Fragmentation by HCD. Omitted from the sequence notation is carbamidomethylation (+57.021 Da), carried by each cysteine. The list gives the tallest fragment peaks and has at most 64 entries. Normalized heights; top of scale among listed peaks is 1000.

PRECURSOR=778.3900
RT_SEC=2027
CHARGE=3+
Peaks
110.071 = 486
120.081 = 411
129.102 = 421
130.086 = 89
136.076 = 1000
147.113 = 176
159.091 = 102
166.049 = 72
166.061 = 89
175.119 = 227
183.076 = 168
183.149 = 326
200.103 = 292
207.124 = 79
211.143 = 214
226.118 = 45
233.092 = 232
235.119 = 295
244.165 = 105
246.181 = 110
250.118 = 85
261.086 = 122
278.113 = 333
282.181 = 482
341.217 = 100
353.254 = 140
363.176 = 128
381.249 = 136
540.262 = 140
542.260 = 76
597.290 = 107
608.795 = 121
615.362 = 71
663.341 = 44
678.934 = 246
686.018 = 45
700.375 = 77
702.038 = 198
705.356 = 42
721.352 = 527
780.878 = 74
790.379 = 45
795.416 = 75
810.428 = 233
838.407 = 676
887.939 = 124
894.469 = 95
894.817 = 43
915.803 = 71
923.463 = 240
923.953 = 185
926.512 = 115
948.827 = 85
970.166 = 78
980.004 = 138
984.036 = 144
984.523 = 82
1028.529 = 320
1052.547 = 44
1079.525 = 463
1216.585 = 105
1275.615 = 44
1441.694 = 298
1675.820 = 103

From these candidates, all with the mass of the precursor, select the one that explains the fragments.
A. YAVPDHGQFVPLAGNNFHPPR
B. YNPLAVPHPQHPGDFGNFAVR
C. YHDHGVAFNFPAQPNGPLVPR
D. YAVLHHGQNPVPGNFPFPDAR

The answer is B. The b and y ion matches total 2 for A, 15 for B, 1 for C and 1 for D.

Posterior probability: 0.99
Fragment annotation: {"y1": 175.12, "y7": 810.43, "y10": 1079.53, "y10 2+": 540.26, "y11": 1216.59, "y11 2+": 608.80, "y13": 1441.69, "y13 2+": 721.35, "y15": 1675.82, "y15 2+": 838.41, "y16 2+": 887.94, "y17 2+": 923.46, "y18 2+": 980.00, "y19 2+": 1028.53, "y19 3+": 686.02, "b2": 278.11, "y14-H2O 2+": 780.88, "b2-NH3": 261.09, "b5-NH3": 542.26, "a2": 250.12, "internal PL-CO": 183.15, "internal PH-CO": 207.12, "internal PL": 211.14, "internal PQ": 226.12, "internal PH": 235.12, "internal PLA": 282.18, "internal HPQ": 363.18, "internal PLAV": 381.25, "internal PHPQH": 597.29, "internal PLAVPH": 615.36, "Imm-H": 110.07, "Imm-F": 120.08, "Imm-Y": 136.08}